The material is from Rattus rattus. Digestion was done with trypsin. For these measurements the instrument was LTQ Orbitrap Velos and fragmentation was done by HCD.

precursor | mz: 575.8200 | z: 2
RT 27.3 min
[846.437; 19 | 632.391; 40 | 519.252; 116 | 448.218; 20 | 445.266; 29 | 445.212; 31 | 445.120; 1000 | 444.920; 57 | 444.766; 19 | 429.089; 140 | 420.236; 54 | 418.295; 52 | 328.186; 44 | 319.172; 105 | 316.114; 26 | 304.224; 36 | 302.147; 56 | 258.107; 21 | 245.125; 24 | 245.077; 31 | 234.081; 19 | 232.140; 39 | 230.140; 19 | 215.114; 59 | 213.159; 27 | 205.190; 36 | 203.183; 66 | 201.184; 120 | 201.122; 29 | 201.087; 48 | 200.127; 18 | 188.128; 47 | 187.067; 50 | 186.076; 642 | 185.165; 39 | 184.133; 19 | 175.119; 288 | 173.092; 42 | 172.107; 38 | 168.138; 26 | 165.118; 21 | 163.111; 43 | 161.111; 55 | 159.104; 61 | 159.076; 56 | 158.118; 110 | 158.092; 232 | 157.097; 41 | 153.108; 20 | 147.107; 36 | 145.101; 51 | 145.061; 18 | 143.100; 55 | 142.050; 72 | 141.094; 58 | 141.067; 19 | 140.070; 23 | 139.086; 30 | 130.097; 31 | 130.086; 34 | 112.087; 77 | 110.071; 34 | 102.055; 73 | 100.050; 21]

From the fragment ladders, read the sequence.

Precursor neutral mass is 1149.625 Da (m/z 575.8200, charge state 2+).

y ions: C-terminus first, starting mass water plus a proton (19.018):
y1 175.119: +156.101 = R
y2 232.140: +57.021 = G
y3 319.172: +87.032 = S
y4 448.218: +129.046 = E
y5 519.252: +71.034 = A
From the last y ion up to MH+: 631.38 = an open gap

Start at 1.007 (a proton) and follow the b series from the N-terminus:
b1 418.295: +417.288 = L/I with the terminal +304.21
b3 632.391: +214.096 = a gap that may be D + V (this step gives no order)

From these steps alone: [+304.2054]-L[gap 214.096]AESGR. Read L as L or I.

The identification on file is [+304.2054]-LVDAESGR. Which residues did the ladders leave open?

214.096 Da is VD, whose residues add up to 214.095.
Its calculated mass is 1149.630 Da, and the precursor gives 1149.625.

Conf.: near certain
Marked peaks:
102.055 → E immonium
112.087 → R-NH3 immonium
158.092 → y1-NH3
175.119 → y1
215.114 → y2-NH3
232.140 → y2
302.147 → y3-NH3
316.114 → DAE internal
319.172 → y3
418.295 → b1
448.218 → y4
519.252 → y5
632.391 → b3